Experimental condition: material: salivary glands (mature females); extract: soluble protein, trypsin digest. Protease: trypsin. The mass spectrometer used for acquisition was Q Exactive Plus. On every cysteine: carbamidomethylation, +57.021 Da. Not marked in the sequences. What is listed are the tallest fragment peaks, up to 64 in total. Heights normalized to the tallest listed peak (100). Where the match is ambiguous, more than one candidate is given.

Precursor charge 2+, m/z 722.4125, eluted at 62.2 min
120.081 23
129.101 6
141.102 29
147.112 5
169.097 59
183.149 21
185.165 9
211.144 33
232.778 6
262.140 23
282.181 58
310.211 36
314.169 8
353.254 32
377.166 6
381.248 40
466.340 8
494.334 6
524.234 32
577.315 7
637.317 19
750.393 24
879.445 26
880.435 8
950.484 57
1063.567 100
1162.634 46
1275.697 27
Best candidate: APLVLAELLFDDK
Posterior probability: 0.90
Precursor error: +5.8 ppm
Share of listed intensity explained: 89%
Bonds covered: 10 of 12
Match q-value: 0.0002
Observed mass: 1442.810 Da
Order not fixed by the main ion series: A1-P2, E7-L8
Assigned peaks: 1063.567 -> y_9, 169.097 -> b_2, 282.181 -> b_3, 950.484 -> y_8, 1162.634 -> y_10, 381.248 -> b_4, 310.211 -> internal-PLV, 211.144 -> internal-PL, 524.234 -> y_4, 353.254 -> a_4, 141.102 -> a_2, 879.445 -> y_7, 120.081 -> F immonium, 262.140 -> y_2, 183.149 -> internal-PL-CO, 637.317 -> y_5, 466.340 -> a_5, 314.169 -> internal-LAE, 494.334 -> b_5, 129.101 -> y_1-H2O, 377.166 -> y_3, 147.112 -> y_1